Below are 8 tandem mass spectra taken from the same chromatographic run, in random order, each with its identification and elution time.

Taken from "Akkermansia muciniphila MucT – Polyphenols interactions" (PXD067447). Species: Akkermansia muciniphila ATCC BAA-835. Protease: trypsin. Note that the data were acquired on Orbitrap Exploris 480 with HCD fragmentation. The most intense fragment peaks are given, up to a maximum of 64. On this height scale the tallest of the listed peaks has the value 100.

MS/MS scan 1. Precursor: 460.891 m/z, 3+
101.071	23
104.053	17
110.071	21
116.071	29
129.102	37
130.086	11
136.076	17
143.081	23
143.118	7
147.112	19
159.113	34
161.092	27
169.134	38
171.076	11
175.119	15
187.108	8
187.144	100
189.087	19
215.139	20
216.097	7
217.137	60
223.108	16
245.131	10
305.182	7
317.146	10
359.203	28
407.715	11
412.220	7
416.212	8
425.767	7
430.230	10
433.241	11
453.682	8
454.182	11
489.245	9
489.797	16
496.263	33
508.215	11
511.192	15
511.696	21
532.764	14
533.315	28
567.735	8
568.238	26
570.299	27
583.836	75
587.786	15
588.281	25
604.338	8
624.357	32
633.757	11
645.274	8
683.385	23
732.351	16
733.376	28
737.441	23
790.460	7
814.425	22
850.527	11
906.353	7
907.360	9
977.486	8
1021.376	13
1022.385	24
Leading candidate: STQSYMLHQGTK (99%)
Fragment assignments: 101.071 is imm Q, 104.053 is imm M, 110.071 is imm H, 116.071 is y2-17^2, 129.102 is y1-18, 130.086 is y1-17, 136.076 is imm Y, 147.112 is y1, 161.092 is a2, 171.076 is b2-18, 189.087 is b2, 305.182 is y3, 317.146 is b3, 407.715 is y7^2, 416.212 is y4-17, 433.241 is y4, 489.245 is y8^2, 532.764 is y9^2, 570.299 is y5, 587.786 is y10-18^2, 588.281 is y10-17^2, 683.385 is y6, 814.425 is y7, 977.486 is y8
Another precursor seems to contribute: TLTSGALIKHPSR (3+), giving 175.119 is y1, 215.139 is b2, 359.203 is y3, 496.263 is y4, 624.357 is y5, 737.441 is y6, 850.527 is y7
Recorded at 12.2 min

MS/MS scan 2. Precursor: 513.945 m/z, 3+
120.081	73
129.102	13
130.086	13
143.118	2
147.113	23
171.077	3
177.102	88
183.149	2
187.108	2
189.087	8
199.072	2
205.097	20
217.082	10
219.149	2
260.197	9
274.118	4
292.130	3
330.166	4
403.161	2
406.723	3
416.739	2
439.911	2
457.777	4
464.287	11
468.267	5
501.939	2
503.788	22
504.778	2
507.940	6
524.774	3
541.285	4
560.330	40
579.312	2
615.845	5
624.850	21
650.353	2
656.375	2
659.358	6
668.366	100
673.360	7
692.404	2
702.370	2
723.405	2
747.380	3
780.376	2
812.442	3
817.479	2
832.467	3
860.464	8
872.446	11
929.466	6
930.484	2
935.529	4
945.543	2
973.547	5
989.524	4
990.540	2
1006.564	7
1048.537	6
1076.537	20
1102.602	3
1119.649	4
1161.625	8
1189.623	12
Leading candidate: GFSELASRLDGFLK (99%)
Fragment assignments: 120.081 is imm F, 129.102 is y1-18, 130.086 is y1-17, 147.113 is y1, 177.102 is a2, 189.087 is SE-28 internal, 199.072 is SE-18 internal, 205.097 is b2, 217.082 is SE internal, 260.197 is y2, 274.118 is b3-18, 292.130 is b3, 330.166 is SEL internal, 403.161 is b4-18, 464.287 is y4, 468.267 is y8^2, 503.788 is y9^2, 507.940 is p-18^3, 560.330 is y10^2, 579.312 is y5, 615.845 is y11-18^2, 624.850 is y11^2, 659.358 is y12-18^2, 668.366 is y12^2, 692.404 is y6, 935.529 is y8, 1006.564 is y9, 1048.537 is a10, 1076.537 is b10, 1119.649 is y10
Recorded at 41.6 min

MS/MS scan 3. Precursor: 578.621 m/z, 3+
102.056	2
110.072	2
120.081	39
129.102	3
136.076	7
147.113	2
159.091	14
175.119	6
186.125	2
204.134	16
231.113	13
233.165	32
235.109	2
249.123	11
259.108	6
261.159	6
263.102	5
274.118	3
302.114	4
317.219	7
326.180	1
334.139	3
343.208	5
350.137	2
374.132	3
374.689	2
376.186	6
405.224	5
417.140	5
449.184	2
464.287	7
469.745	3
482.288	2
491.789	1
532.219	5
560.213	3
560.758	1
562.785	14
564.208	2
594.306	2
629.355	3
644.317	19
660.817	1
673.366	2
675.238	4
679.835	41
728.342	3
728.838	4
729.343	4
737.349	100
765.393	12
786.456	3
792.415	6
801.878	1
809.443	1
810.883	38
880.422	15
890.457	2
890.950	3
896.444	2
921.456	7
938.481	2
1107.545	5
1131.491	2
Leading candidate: LFDAYWEYFRPAR (99%)
Fragment assignments: 102.056 is imm E, 120.081 is imm F, 136.076 is imm Y, 159.091 is imm W, 175.119 is y1, 233.165 is a2, 235.109 is AY internal, 261.159 is b2, 263.102 is FD internal, 326.180 is y3-17, 334.139 is FDA internal, 343.208 is y3, 350.137 is DAY internal, 376.186 is b3, 405.224 is y6^2, 469.745 is y7^2, 482.288 is y4-17, 562.785 is y8^2, 629.355 is y5-17, 644.317 is y9^2, 679.835 is y10^2, 728.342 is y11-18^2, 728.838 is y11-17^2, 729.343 is y11-17^2 13C, 737.349 is y11^2, 792.415 is y6-17, 801.878 is y12-18^2, 809.443 is y6, 810.883 is y12^2, 921.456 is y7-17, 938.481 is y7, 1107.545 is y8-17
Another precursor seems to contribute: EFDWDFIGK (2+), giving 147.113 is y1, 204.134 is y2, 317.219 is y3, 464.287 is y4, 765.393 is y6, 880.422 is y7
Recorded at 41.1 min

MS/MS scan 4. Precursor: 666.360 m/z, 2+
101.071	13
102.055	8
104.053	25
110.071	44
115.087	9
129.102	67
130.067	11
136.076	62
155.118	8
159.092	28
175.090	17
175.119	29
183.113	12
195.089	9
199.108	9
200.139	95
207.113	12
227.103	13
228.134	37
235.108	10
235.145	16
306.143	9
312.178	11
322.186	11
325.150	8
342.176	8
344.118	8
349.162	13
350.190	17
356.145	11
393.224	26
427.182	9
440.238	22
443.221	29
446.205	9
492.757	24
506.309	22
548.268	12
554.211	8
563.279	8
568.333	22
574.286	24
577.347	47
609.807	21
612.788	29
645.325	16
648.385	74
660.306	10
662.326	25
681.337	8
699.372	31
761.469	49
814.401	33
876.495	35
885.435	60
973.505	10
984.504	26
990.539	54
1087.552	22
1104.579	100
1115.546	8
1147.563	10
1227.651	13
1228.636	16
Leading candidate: NLNNDLAALAFR (99%)
Fragment assignments: 175.119 is y1, 200.139 is a2, 228.134 is b2, 322.186 is y2, 325.150 is b3-17, 342.176 is b3, 344.118 is NND internal, 393.224 is y3, 506.309 is y4, 577.347 is y5, 648.385 is y6, 761.469 is y7, 876.495 is y8, 973.505 is y9-17, 990.539 is y9, 1087.552 is y10-17, 1104.579 is y10
Recorded at 38.4 min

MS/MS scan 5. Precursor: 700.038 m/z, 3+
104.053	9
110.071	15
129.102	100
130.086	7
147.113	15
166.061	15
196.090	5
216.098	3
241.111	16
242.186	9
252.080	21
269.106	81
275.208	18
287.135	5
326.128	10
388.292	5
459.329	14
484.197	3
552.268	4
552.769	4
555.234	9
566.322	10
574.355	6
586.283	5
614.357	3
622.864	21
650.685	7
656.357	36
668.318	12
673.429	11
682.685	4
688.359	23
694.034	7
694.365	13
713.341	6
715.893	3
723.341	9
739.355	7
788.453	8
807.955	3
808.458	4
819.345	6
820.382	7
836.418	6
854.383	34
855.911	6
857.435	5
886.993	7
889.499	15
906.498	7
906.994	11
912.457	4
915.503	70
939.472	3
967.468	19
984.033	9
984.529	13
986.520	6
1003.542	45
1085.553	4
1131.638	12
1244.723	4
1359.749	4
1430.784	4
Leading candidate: MHGGTALADLKNTDVDALKK (99%)
Fragment assignments: 104.053 is imm M, 110.071 is imm H, 129.102 is y1-18, 130.086 is y1-17, 147.113 is y1, 216.098 is NT internal, 241.111 is a2, 242.186 is LK internal, 269.106 is b2, 275.208 is y2, 287.135 is GGTA internal, 326.128 is b3, 388.292 is y3, 459.329 is y4, 484.197 is b5, 555.234 is b6, 566.322 is y10^2, 574.355 is y5, 622.864 is y11^2, 656.357 is y19^3, 668.318 is b7, 673.429 is y6, 694.034 is p-18^3, 694.365 is p-17^3, 713.341 is b14^2, 715.893 is y13^2, 739.355 is b8, 788.453 is y7, 807.955 is y15^2, 808.458 is y15^2 13C, 854.383 is b9, 855.911 is b17^2, 886.993 is y17^2, 889.499 is y8, 906.498 is y18-18^2, 906.994 is y18-17^2, 912.457 is b18^2, 915.503 is y18^2, 939.472 is a10, 967.468 is b10, 984.033 is y19^2, 984.529 is y19^2 13C, 986.520 is y9-17, 1003.542 is y9, 1131.638 is y10, 1244.723 is y11, 1359.749 is y12, 1430.784 is y13
Recorded at 21.7 min

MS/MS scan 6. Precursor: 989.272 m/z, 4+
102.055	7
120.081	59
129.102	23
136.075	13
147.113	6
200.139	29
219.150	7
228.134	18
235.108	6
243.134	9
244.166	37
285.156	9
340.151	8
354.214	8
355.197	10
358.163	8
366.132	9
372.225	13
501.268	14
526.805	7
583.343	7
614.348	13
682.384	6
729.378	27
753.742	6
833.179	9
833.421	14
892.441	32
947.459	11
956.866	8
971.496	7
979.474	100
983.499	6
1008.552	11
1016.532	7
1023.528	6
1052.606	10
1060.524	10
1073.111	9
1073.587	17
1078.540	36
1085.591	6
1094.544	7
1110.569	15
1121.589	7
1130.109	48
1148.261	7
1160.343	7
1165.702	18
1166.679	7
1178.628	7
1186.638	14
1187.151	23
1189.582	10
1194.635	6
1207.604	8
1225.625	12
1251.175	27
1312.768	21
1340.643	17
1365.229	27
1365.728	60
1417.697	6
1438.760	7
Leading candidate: NIGLQGVLKEIFPIKSYDENIELDFVSYDIEQPK (99%)
Fragment assignments: 102.055 is imm E, 120.081 is imm F, 129.102 is y1-18, 136.075 is imm Y, 147.113 is y1, 200.139 is a2, 228.134 is b2, 243.134 is EI internal, 244.166 is y2, 285.156 is b3, 340.151 is ELD-18 internal, 354.214 is y3-18, 355.197 is y3-17, 358.163 is ELD internal, 366.132 is SYD internal, 372.225 is y3, 501.268 is y4, 526.805 is b10^2, 583.343 is b11^2, 614.348 is y5, 682.384 is b7, 729.378 is y6, 753.742 is b20^3, 892.441 is y7, 979.474 is y8, 1008.552 is b18^2, 1052.606 is b10, 1060.524 is y9-18, 1078.540 is y9, 1121.589 is b20-17^2, 1130.109 is b20^2, 1165.702 is b11, 1186.638 is b21^2, 1207.604 is y10-18, 1225.625 is y10, 1251.175 is b22^2, 1312.768 is b12, 1340.643 is y11, 1365.229 is b24^2, 1365.728 is b24^2 13C, 1438.760 is b25^2
Recorded at 53.2 min

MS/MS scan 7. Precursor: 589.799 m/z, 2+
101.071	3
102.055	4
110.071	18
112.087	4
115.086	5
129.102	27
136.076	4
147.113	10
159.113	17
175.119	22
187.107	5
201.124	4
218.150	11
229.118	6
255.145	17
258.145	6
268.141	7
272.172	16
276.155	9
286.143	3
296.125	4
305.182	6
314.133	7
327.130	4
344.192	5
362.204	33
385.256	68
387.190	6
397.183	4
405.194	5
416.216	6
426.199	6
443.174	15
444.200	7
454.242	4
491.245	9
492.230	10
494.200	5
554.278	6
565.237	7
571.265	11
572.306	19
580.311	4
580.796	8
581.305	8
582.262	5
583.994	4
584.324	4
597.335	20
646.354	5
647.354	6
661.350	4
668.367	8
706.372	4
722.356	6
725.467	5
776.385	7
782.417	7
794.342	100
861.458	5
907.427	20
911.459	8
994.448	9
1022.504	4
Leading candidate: (-17.03)-QRENAPDIPR (99%)
Fragment assignments: 101.071 is imm Q, 102.055 is imm E, 112.087 is imm R-17, 175.119 is y1, 201.124 is DI-28 internal, 229.118 is DI internal, 255.145 is y2-17, 268.141 is b2, 272.172 is y2, 385.256 is y3, 397.183 is b3, 494.200 is b4-17, 565.237 is b5-17, 580.311 is y5-17, 580.796 is p-18^2, 582.262 is b5, 597.335 is y5, 668.367 is y6, 782.417 is y7, 794.342 is b7, 907.427 is b8, 911.459 is y8
Recorded at 16.0 min

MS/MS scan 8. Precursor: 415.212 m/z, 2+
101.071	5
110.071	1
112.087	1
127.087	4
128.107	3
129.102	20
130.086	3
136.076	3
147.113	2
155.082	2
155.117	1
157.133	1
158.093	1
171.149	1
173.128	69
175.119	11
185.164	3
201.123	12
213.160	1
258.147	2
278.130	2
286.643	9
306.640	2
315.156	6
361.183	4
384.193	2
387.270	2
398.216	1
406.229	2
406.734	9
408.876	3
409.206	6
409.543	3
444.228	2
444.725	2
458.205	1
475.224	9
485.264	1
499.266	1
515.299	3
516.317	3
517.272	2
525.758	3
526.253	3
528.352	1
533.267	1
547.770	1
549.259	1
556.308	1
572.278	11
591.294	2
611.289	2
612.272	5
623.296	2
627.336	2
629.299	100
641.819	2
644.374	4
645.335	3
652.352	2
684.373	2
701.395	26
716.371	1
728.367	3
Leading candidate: TVGPNGER (99%)
Fragment assignments: 112.087 is imm R-17, 127.087 is GP-28 internal, 155.082 is GP internal, 158.093 is y1-17, 173.128 is a2, 175.119 is y1, 201.123 is b2, 258.147 is b3, 278.130 is y5-17^2, 286.643 is y5^2, 306.640 is y6-17^2, 315.156 is y6^2, 361.183 is y3, 475.224 is y4, 572.278 is y5, 611.289 is y6-18, 612.272 is y6-17, 629.299 is y6, 728.367 is y7
Recorded at 7.6 min